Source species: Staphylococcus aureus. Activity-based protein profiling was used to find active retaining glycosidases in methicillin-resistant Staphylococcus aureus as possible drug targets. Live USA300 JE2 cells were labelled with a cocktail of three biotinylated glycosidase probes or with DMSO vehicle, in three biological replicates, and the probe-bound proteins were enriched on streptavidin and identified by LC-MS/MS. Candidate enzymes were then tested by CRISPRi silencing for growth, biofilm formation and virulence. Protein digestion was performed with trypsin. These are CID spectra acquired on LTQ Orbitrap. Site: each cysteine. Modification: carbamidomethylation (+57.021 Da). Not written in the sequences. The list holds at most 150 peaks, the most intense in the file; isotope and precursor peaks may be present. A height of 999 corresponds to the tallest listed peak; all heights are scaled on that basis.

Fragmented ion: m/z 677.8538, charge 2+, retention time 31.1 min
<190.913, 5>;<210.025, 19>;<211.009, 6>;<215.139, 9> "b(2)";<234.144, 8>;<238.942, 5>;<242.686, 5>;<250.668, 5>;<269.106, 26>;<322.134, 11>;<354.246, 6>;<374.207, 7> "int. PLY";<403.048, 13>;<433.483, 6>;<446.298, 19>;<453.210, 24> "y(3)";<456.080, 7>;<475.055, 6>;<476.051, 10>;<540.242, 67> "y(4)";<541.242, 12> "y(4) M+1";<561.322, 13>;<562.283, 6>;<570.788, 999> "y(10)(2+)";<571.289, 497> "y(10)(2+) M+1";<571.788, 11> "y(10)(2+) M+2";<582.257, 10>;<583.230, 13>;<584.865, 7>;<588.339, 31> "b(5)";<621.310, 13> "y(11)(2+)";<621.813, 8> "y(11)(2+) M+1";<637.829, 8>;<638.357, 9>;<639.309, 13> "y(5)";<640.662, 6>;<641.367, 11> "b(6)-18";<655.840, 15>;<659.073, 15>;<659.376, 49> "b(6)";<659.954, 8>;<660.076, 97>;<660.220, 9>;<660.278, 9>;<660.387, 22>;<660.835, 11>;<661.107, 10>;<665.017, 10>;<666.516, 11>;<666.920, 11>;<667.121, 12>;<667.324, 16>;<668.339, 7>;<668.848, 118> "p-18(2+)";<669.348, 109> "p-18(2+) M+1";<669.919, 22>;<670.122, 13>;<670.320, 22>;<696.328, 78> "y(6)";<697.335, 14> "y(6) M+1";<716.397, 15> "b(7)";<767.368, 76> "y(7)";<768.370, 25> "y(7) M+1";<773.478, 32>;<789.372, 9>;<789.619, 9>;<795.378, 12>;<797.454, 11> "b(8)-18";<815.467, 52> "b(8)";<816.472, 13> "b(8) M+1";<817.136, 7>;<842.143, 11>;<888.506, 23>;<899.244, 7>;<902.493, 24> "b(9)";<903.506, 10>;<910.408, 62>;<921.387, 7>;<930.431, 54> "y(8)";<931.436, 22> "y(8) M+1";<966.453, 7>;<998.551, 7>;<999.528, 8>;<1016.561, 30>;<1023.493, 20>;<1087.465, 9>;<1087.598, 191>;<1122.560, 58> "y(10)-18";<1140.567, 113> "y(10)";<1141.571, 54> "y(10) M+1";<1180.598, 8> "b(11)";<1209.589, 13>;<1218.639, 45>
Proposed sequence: LTPLYAGVSYDR
Probability correct: 99%
Modified residues: none | Molecular formula: C62H95N15O19 | Precursor mass error: +0.1 ppm | Cleavages seen: 9 of 11 | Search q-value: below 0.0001 | Taxon: Staphylococcus aureus | Measured neutral mass: 1353.693 Da | Stretches of unproven order: P3-L4, Y10-D11